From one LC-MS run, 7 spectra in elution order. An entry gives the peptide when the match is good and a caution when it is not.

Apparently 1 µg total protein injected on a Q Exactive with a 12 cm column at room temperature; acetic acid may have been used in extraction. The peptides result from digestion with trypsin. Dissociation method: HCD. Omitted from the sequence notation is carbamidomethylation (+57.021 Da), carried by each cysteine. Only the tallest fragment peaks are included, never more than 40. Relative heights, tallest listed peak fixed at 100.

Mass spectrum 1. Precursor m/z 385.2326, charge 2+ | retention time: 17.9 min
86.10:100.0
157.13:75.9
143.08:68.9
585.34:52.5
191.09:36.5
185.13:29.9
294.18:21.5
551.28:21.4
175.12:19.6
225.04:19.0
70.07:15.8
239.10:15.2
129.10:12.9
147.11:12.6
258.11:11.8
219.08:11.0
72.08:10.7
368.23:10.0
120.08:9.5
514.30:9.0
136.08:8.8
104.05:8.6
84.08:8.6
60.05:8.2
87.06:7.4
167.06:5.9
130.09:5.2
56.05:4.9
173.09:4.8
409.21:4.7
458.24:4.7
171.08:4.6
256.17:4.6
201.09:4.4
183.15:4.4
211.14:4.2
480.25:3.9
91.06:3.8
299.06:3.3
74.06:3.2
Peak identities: -
Call: no reliable match

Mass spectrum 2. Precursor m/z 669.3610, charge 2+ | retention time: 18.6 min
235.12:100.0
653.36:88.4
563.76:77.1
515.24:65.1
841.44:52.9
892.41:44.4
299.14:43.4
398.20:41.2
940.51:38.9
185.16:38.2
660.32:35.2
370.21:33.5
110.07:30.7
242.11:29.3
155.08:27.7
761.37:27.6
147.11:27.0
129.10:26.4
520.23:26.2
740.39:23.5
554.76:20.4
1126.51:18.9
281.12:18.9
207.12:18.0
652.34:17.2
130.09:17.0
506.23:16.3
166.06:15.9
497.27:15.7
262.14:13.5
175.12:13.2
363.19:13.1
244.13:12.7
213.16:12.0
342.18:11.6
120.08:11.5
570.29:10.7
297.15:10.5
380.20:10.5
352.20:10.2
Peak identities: -
Call: none found

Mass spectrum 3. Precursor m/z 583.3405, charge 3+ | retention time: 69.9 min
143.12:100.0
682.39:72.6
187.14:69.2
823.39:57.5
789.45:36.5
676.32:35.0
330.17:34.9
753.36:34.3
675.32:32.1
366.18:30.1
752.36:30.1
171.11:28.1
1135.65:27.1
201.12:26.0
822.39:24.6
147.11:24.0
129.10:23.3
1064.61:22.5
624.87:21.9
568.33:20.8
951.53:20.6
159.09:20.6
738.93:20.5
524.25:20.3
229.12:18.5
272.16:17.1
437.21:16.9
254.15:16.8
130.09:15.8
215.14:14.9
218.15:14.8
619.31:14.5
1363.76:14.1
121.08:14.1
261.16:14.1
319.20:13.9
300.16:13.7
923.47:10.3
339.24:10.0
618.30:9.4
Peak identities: -
Call: not identified
A peptide near this m/z would explain some peaks: DLHASLDAVFGGNWNK [z=3] - 147.11 is y1+ | 229.12 is b2+ | 261.16 is y2+ | 366.18 is b3+ | 437.21 is b4+ | 524.25 is b5+ | 618.30 is y5+ | 675.32 is y6+ | 752.36 is b7+ | 822.39 is y7+ | 823.39 is b8+

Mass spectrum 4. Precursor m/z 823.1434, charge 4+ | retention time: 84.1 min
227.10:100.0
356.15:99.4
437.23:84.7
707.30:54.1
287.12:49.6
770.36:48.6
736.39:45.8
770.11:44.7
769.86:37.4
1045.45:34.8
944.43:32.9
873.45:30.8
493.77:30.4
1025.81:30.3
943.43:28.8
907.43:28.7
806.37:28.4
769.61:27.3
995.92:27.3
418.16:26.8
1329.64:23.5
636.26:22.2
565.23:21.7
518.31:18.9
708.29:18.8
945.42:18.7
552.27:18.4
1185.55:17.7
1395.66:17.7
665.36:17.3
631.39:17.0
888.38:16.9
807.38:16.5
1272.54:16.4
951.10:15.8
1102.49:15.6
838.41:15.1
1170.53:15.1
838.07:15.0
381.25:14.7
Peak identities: -
Call: not identified

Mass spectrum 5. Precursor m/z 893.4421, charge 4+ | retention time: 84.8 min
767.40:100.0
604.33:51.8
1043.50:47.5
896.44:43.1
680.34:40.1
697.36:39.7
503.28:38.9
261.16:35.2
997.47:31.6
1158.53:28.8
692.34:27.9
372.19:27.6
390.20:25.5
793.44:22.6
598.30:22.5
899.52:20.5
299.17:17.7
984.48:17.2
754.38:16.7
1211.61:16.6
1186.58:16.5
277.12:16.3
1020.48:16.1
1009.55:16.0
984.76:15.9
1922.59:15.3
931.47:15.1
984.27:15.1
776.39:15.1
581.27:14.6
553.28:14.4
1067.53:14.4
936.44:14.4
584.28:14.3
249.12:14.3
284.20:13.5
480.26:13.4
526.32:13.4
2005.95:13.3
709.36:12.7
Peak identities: -
Call: unidentified

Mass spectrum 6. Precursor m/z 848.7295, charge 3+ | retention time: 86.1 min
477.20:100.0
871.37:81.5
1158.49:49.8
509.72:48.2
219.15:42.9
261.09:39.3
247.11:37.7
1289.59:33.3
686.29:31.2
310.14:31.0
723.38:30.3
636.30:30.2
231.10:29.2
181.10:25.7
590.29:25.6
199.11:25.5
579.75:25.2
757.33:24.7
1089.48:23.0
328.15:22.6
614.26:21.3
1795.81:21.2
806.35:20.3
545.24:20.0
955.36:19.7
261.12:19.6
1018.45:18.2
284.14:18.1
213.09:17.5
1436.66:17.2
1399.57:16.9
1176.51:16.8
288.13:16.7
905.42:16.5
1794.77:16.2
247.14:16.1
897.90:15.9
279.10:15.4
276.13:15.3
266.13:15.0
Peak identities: -
Call: no reliable match

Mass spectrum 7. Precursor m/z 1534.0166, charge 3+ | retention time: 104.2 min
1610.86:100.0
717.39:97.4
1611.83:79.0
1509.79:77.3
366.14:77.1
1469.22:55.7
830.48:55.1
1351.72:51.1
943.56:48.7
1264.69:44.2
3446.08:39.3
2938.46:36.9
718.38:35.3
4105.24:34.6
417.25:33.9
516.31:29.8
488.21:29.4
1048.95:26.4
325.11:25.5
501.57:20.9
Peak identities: -
Call: none found